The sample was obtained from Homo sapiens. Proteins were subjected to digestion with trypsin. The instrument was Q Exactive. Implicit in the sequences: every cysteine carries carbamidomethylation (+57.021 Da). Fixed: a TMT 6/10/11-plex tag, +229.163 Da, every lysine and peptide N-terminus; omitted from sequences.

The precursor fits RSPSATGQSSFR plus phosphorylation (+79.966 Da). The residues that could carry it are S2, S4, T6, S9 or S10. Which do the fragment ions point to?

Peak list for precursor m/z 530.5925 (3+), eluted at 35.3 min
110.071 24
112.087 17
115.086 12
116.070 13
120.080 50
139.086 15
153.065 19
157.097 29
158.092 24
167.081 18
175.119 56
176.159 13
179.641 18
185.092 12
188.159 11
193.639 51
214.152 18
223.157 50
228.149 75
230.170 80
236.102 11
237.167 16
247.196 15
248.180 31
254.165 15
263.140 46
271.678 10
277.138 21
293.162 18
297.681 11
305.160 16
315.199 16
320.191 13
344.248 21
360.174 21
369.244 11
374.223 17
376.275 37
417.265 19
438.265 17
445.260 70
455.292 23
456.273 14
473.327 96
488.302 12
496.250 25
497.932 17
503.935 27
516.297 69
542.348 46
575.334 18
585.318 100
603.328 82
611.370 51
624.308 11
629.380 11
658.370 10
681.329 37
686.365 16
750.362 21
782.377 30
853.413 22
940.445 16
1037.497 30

The ion evidence from b2 2+ at 277.138, y9 at 940.445 and y10 at 1037.497 matches a modified S2 and not a modification on S4. The modification must be on S2, not on T6, to fit y7 at 782.377, y8 at 853.413 and y10 at 1037.497. The evidence from y6 at 681.329, y7 at 782.377 and y10 at 1037.497 fits S2 and not S9. The position is S2, as in RS[Phospho]PSATGQSSFR.

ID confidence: 99%
Peak assignments:
imm. R-NH3	112.087
imm. F	120.080
y1-NH3	158.092
y1	175.119
b1 2+	193.639
b2-H3PO4 2+	228.149
intact tag	230.170
b2 2+	277.138
y2-NH3	305.160
b4-H3PO4 2+	320.191
b4-H2O 2+	360.174
b2-H3PO4	455.292
y4	496.250
precursor-H3PO4 3+	497.932
y5	624.308
y6	681.329
y7	782.377
y8	853.413
y9	940.445
y10	1037.497